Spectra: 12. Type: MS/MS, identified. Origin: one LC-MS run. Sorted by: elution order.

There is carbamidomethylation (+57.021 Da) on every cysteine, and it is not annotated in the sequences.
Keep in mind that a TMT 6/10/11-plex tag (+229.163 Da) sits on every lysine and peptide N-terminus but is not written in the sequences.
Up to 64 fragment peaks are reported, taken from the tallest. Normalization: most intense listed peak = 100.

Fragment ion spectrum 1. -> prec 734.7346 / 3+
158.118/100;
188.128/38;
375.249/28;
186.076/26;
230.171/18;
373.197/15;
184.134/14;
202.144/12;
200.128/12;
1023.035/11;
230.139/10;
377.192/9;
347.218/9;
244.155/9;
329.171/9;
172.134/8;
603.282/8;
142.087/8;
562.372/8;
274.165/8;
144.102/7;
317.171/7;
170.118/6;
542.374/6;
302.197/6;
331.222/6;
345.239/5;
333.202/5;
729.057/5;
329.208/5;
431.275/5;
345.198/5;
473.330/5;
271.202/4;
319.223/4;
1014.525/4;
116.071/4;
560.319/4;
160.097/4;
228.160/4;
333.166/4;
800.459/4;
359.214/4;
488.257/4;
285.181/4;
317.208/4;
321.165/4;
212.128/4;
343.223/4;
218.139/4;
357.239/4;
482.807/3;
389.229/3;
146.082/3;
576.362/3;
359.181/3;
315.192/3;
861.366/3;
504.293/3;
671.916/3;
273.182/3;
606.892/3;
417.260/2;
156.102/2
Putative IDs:
1. EEDEEEEKPRPK, highly likely
Theoretical neutral mass: 2201.1784 Da
Matched intensity: 12%
Cleavages seen: 7 of 11
Protein match: Troponin T, fast skeletal muscle (Tnnt3, Q9QZ47)
Protein positions: 45-56
Species: Mus musculus
Assignments: {"y2": 473.33, "y5++": 542.37, "y6++": 606.89, "y9++": 800.46, "b1": 359.21, "b2": 488.26, "b3": 603.28, "b5": 861.37, "a1": 331.22, "parent-NH3+++": 729.06, "cleaved tag": 230.17}

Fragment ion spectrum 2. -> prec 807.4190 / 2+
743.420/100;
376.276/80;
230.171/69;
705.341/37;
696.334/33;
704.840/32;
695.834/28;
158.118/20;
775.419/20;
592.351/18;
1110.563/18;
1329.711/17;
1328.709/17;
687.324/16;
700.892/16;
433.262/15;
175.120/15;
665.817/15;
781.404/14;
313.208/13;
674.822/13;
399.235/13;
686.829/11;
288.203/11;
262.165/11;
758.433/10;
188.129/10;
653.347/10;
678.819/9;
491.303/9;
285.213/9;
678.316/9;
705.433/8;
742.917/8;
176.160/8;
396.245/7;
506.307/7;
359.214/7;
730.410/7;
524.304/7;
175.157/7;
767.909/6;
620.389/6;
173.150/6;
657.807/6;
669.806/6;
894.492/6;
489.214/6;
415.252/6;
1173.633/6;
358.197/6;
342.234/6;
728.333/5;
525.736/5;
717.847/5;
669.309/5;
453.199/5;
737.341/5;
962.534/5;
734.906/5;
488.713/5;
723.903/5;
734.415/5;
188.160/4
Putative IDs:
1. M(+15.99)M(+15.99)QEQITDK, highly likely
Theoretical neutral mass: 1612.8206 Da
Matched intensity: 24%
Cleavages seen: 5 of 8
Assignments: {"y1": 376.28, "y2": 491.30, "y3": 592.35, "y4": 705.43, "y6": 962.53, "y8-CH4SO": 1173.63, "parent-CH4SO++": 775.42, "cleaved tag": 230.17}

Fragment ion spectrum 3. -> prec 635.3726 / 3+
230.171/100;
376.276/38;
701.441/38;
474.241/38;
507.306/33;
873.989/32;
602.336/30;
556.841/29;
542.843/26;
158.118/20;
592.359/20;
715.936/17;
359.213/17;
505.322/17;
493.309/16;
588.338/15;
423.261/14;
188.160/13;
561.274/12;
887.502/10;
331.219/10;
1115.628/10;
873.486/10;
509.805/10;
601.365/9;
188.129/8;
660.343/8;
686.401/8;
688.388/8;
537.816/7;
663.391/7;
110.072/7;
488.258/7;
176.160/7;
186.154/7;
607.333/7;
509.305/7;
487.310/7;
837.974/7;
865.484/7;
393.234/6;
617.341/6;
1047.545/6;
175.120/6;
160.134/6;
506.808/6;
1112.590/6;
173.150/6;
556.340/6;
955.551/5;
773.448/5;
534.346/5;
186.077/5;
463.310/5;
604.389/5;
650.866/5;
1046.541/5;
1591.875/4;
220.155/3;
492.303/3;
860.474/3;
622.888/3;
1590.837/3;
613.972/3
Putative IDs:
1. EDSVKGEPVEK, almost certain
Theoretical neutral mass: 1903.0871 Da
Matched intensity: 46%
Cleavages seen: 10 of 10
Protein match: SAFB-like transcription modulator (Sltm, Q8CH25)
Protein positions: 309-319
Species: Mus musculus
Assignments: {"y1": 376.28, "y2": 505.32, "y3": 604.39, "y4": 701.44, "y6": 887.50, "y7++": 622.89, "y9++": 715.94, "y10++": 773.45, "b1": 359.21, "b2": 474.24, "b3": 561.27, "b4": 660.34, "b5++": 509.31, "b6++": 537.82, "b7++": 602.34, "b8++": 650.87, "y2-H2O": 487.31, "a1": 331.22, "cleaved tag": 230.17}

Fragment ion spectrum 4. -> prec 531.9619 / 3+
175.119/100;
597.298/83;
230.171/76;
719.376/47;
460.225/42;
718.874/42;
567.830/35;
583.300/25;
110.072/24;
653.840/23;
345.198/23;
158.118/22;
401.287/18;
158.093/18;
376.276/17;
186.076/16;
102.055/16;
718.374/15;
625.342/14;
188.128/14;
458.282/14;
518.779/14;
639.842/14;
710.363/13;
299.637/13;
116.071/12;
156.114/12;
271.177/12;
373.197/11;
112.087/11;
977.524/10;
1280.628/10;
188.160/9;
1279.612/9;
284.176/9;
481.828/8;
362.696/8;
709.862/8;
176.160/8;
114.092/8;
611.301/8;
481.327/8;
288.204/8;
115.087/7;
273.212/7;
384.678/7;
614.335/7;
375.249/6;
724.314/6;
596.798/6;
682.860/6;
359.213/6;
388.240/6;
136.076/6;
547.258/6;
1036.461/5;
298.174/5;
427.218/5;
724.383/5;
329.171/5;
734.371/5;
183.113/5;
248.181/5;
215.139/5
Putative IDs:
1. DDSCKEILR, almost certain
Theoretical neutral mass: 1592.8598 Da
Matched intensity: 48%
Cleavages seen: 6 of 8
Assignments: {"y1": 175.12, "y2": 288.20, "y3": 401.29, "y7++": 567.83, "y8++": 625.34, "b1": 345.20, "b2": 460.23, "b3": 547.26, "b6++": 597.30, "b7++": 653.84, "y1-NH3": 158.09, "y2-NH3": 271.18, "int SCKE": 734.37, "imm E": 102.06, "imm R-NH3": 112.09, "cleaved tag": 230.17}

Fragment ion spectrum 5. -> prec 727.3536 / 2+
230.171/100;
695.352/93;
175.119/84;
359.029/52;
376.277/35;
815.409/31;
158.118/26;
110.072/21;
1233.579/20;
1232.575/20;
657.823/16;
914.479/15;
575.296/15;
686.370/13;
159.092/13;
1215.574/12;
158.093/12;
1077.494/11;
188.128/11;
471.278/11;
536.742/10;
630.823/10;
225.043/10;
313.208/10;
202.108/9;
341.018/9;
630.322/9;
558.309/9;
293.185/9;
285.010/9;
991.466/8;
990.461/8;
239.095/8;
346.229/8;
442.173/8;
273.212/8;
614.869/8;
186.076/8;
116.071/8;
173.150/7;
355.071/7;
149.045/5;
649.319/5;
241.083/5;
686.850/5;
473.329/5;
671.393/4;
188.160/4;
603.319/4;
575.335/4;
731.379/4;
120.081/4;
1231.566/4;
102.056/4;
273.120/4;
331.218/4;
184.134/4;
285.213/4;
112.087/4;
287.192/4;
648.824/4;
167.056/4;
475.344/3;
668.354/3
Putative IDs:
1. M(+15.99)SASQEVWDR, highly likely
Theoretical neutral mass: 1452.6870 Da
Matched intensity: 49%
Cleavages seen: 4 of 9
Protein match: Cardiomyopathy-associated protein 5 (Cmya5, Q70KF4)
Protein positions: 3147-3156
Species: Mus musculus
Assignments: {"y1": 175.12, "y4": 575.30, "y8": 990.46, "y9": 1077.49, "y1-NH3": 158.09, "y2-NH3": 273.12, "b3-CH4SO": 471.28, "b4-CH4SO": 558.31, "b5-CH4SO": 686.37, "b6-CH4SO": 815.41, "b7-CH4SO": 914.48, "parent-CH4SO++": 695.35, "imm E": 102.06, "imm R-NH3": 112.09, "imm W": 159.09, "cleaved tag": 230.17, "y8 isotope": 991.47}

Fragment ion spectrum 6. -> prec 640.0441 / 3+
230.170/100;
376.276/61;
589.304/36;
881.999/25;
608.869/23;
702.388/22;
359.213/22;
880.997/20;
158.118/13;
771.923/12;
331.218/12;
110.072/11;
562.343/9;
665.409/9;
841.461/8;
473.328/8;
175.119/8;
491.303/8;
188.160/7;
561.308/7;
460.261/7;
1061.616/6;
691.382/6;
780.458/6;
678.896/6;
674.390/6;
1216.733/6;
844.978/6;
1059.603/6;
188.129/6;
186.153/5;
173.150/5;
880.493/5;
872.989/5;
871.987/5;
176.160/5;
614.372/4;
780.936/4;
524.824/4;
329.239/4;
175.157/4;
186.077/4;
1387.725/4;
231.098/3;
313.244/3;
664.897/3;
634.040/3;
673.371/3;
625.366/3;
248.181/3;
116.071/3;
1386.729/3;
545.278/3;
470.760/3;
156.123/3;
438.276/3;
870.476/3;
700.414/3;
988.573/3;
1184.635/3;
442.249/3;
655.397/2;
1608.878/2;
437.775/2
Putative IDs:
1. ETELPAKEADK, almost certain
Theoretical neutral mass: 1917.1027 Da
Matched intensity: 65%
Cleavages seen: 9 of 10
Protein match: Plectin (Plec, Q9QXS1)
Protein positions: 474-484
Species: Mus musculus
Assignments: {"y1": 376.28, "y2": 491.30, "y3": 562.34, "y4": 691.38, "y5++": 524.82, "y7": 1216.73, "y7++": 608.87, "y8++": 665.41, "y10++": 780.46, "b1": 359.21, "b2": 460.26, "b3": 589.30, "b4": 702.39, "b6": 870.48, "b7++": 614.37, "b8++": 678.90, "b10++": 771.92, "y4-H2O": 673.37, "b2-H2O": 442.25, "a1": 331.22, "a3": 561.31, "a4": 674.39, "parent-H2O+++": 634.04, "int TE": 231.10, "int PAKE": 655.40, "int PAKEAD": 841.46, "cleaved tag": 230.17}

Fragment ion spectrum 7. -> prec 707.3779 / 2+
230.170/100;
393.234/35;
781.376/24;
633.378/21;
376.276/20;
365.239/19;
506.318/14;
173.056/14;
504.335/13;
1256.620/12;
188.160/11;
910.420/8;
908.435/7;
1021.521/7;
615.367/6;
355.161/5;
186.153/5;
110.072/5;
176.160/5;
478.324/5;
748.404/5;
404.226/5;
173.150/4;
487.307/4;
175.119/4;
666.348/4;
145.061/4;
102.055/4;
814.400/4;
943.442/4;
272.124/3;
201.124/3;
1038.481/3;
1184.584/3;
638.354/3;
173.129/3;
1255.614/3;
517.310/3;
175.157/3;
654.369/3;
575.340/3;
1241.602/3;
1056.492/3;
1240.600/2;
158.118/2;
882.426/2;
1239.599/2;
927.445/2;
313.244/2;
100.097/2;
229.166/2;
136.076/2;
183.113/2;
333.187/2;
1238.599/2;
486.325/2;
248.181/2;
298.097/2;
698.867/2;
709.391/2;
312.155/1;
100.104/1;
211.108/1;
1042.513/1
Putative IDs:
1. YLCDEQK, almost certain
Theoretical neutral mass: 1412.7375 Da
Matched intensity: 68%
Cleavages seen: 6 of 6
Protein match: Eukaryotic translation initiation factor 4 gamma 1 (Eif4g1, Q6NZJ6)
Protein positions: 1514-1520
Species: Mus musculus
Assignments: {"y1": 376.28, "y2": 504.34, "y3": 633.38, "y4": 748.40, "y5": 908.44, "y6": 1021.52, "b1": 393.23, "b2": 506.32, "b3": 666.35, "b4": 781.38, "b5": 910.42, "b6": 1038.48, "y2-H2O": 486.33, "y2-NH3": 487.31, "y3-H2O": 615.37, "a1": 365.24, "a2": 478.32, "a3": 638.35, "a5": 882.43, "parent-NH3++": 698.87, "imm E": 102.06, "imm Y": 136.08, "cleaved tag": 230.17}

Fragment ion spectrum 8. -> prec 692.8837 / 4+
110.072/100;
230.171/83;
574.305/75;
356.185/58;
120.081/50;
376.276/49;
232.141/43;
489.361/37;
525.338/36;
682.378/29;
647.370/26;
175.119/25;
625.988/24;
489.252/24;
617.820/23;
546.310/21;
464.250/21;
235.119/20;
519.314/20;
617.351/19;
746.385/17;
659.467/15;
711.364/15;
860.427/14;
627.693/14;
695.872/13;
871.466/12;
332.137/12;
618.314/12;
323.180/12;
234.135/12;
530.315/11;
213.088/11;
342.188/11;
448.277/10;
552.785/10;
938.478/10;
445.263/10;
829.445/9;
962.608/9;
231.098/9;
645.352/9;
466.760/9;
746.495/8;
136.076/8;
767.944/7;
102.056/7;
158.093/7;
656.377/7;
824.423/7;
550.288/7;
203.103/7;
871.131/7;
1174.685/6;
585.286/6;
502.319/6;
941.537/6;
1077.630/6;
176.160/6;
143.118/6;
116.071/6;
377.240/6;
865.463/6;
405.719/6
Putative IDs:
1. RSGDGKSEDAGELDFSGLLK, highly likely
Theoretical neutral mass: 2767.4961 Da
Matched intensity: 32%
Cleavages seen: 8 of 19
Protein match: Myosin-binding protein C, fast-type (Mybpc2, Q5XKE0)
Protein positions: 166-185
Species: Mus musculus
Assignments: {"y1": 376.28, "y2": 489.36, "y4": 659.47, "y5": 746.50, "b4": 645.35, "b4++": 323.18, "b9++": 695.87, "b9+++": 464.25, "b12++": 824.42, "b14++": 938.48, "b14+++": 625.99, "y9-NH3++": 617.35, "int GKS": 502.32, "int DGK": 530.32, "imm E": 102.06, "imm F": 120.08, "cleaved tag": 230.17}

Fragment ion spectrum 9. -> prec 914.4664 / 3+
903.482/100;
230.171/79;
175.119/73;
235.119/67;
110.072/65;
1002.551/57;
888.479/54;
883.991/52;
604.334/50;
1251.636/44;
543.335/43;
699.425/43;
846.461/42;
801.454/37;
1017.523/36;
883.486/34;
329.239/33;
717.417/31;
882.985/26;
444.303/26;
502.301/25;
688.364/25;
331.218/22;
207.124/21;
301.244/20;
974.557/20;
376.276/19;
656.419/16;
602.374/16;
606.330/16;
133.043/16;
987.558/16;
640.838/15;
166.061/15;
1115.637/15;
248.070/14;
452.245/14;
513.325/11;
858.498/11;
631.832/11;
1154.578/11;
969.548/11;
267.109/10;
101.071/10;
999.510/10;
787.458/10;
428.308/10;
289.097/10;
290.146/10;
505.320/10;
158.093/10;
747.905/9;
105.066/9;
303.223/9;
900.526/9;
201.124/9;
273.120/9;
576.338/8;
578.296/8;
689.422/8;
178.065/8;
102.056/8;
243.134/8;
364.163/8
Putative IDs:
1. TLCLEGVLSCQPHESLGEVIDR, almost certain
Theoretical neutral mass: 2740.3727 Da
Matched intensity: 68%
Cleavages seen: 17 of 21
Protein match: 5'-AMP-activated protein kinase subunit gamma-3 (Prkag3, Q8BGM7)
Protein positions: 425-446
Species: Mus musculus
Assignments: {"y1": 175.12, "y2": 290.15, "y4": 502.30, "y6": 688.36, "y7": 801.45, "y8": 888.48, "y9": 1017.52, "y10": 1154.58, "y11": 1251.64, "b1": 331.22, "b2": 444.30, "b3": 604.33, "b4": 717.42, "b5": 846.46, "b6": 903.48, "b7": 1002.55, "b8": 1115.64, "y1-NH3": 158.09, "y2-NH3": 273.12, "y9-H2O": 999.51, "a1": 303.22, "a3": 576.34, "a4": 689.42, "a7": 974.56, "int LS": 201.12, "int PH-CO": 207.12, "int PH": 235.12, "int LE": 243.13, "int SC": 248.07, "int HE": 267.11, "int CQ": 289.10, "int PHE": 364.16, "imm Q": 101.07, "imm E": 102.06, "imm H": 110.07, "imm C(cam)": 133.04, "cleaved tag": 230.17}

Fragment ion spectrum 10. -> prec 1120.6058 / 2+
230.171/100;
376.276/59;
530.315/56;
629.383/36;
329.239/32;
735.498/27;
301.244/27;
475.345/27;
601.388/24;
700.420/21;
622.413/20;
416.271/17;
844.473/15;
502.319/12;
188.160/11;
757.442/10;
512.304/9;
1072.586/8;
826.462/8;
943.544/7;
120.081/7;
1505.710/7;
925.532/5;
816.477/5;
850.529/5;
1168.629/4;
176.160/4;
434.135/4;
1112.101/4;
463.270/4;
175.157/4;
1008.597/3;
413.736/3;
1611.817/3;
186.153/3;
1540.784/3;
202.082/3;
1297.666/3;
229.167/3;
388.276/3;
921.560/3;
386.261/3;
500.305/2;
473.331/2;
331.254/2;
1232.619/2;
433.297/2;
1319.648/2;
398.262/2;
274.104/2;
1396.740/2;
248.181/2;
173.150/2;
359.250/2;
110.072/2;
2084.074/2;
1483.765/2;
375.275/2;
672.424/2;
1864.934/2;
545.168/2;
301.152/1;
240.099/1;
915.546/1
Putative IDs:
1. VSNVAGSVECSADLFVK, almost certain
Theoretical neutral mass: 2239.1924 Da
Matched intensity: 92%
Cleavages seen: 16 of 16
Protein match: Titin (Ttn, A2ASS6)
Protein positions: 5168-5184
Species: Mus musculus
Assignments: {"y1": 376.28, "y2": 475.35, "y3": 622.41, "y4": 735.50, "y5": 850.53, "y6": 921.56, "y7": 1008.60, "y8": 1168.63, "y9": 1297.67, "y10": 1396.74, "y11": 1483.77, "y12": 1540.78, "y13": 1611.82, "b1": 329.24, "b2": 416.27, "b3": 530.32, "b4": 629.38, "b5": 700.42, "b6": 757.44, "b7": 844.47, "b8": 943.54, "b9": 1072.59, "b10": 1232.62, "b11": 1319.65, "b13": 1505.71, "b16": 1864.93, "y1-NH3": 359.25, "b2-H2O": 398.26, "b3-H2O": 512.30, "b7-H2O": 826.46, "b8-H2O": 925.53, "a1": 301.24, "a2": 388.28, "a3": 502.32, "a4": 601.39, "a5": 672.42, "a7": 816.48, "a8": 915.55, "parent-NH3++": 1112.10, "int SN": 202.08, "int SAD": 274.10, "int SNV": 301.15, "int CSAD": 434.14, "imm F": 120.08, "cleaved tag": 230.17}

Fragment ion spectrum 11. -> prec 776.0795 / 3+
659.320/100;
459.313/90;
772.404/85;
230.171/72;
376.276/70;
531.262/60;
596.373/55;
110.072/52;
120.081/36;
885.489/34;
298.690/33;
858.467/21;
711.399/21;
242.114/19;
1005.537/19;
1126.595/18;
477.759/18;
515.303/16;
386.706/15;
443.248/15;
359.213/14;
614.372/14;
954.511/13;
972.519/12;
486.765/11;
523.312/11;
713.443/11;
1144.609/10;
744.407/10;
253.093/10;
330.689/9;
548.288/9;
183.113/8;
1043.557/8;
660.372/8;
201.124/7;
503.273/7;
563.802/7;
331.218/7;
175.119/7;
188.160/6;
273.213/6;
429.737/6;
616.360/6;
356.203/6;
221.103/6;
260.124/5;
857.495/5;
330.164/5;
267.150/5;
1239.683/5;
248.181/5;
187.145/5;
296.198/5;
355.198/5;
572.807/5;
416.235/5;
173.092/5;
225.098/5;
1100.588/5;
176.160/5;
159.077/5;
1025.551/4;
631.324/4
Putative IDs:
1. EGDQLLSATIFFDHM(+15.99)K, almost certain
Theoretical neutral mass: 2325.2081 Da
Matched intensity: 82%
Cleavages seen: 12 of 15
Protein match: AHNAK nucleoprotein 2 (Ahnak2, A0A7N9VR94)
Protein positions: 151-166
Species: Mus musculus
Assignments: {"y1": 376.28, "y2": 523.31, "y3": 660.37, "y3++": 330.69, "b1": 359.21, "b2": 416.24, "b3": 531.26, "b4": 659.32, "b5": 772.40, "b6": 885.49, "b7": 972.52, "b8": 1043.56, "b9": 1144.61, "y2-CH4SO": 459.31, "y3-CH4SO": 596.37, "y3-CH4SO++": 298.69, "y4-CH4SO": 711.40, "y5-CH4SO": 858.47, "y6-CH4SO": 1005.54, "b7-H2O": 954.51, "b8-H2O": 1025.55, "b9-H2O": 1126.60, "b10-H2O": 1239.68, "a1": 331.22, "a4": 631.32, "a5": 744.41, "a6": 857.50, "int SA": 159.08, "int AT": 173.09, "int LS-H2O": 183.11, "int LS": 201.12, "int DH-CO": 225.10, "int SAT-H2O": 242.11, "int DH": 253.09, "int SAT": 260.12, "imm H": 110.07, "imm F": 120.08, "cleaved tag": 230.17}

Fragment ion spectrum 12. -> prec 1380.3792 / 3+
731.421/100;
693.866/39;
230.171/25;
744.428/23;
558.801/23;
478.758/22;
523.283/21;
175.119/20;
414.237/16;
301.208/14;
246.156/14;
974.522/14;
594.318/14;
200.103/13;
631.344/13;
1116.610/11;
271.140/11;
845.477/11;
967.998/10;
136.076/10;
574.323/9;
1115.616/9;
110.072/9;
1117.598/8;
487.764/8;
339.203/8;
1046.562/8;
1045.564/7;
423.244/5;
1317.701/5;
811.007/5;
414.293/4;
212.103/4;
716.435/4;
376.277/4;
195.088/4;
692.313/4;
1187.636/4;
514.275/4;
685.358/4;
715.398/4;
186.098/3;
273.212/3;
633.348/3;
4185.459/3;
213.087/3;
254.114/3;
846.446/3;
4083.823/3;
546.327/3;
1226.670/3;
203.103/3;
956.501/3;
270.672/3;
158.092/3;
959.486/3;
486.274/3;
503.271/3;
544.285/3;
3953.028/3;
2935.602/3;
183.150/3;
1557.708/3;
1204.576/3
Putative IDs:
1. ALCGLTEAAAQAAYLVGISDPNSQAGHQGLVDPIQFAR, highly likely
Theoretical neutral mass: 4138.1109 Da
Matched intensity: 63%
Cleavages seen: 15 of 37
Protein match: Talin-2 (Tln2, Q71LX4)
Protein positions: 1435-1472
Species: Mus musculus
Assignments: {"y1": 175.12, "y2": 246.16, "y6": 731.42, "y7": 846.45, "y10": 1115.62, "y18++": 968.00, "b1": 301.21, "b2": 414.29, "b3": 574.32, "b4": 631.34, "b5": 744.43, "b6": 845.48, "b7": 974.52, "b8": 1045.56, "b10": 1187.64, "y1-NH3": 158.09, "y4-H2O": 503.27, "y18-NH3++": 959.49, "b7-H2O": 956.50, "a1": 273.21, "a3": 546.33, "a5": 716.44, "int GH": 195.09, "int AQ": 200.10, "int PN": 212.10, "int DP": 213.09, "int AAQ": 271.14, "int PIQ": 339.20, "int PIQF": 486.27, "imm H": 110.07, "imm Y": 136.08, "cleaved tag": 230.17, "b8 isotope": 1046.56, "y10 isotope": 1116.61}

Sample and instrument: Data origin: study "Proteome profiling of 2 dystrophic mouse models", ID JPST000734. Taxonomy: Mus musculus. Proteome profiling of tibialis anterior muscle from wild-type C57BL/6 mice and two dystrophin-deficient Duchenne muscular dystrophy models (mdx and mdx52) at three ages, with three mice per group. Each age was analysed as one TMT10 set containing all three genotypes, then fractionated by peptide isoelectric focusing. The sample: strain: C57BL/6 background; material: tibialis anterior muscle; health: mixed: healthy and Duchenne muscular dystrophy models; multiplexed genotypes: wild type, mdx, mdx52 (3 mice each); fraction: IEF fraction 43. Cleavage enzyme: trypsin. For these measurements the instrument was Q Exactive and fragmentation was done by HCD.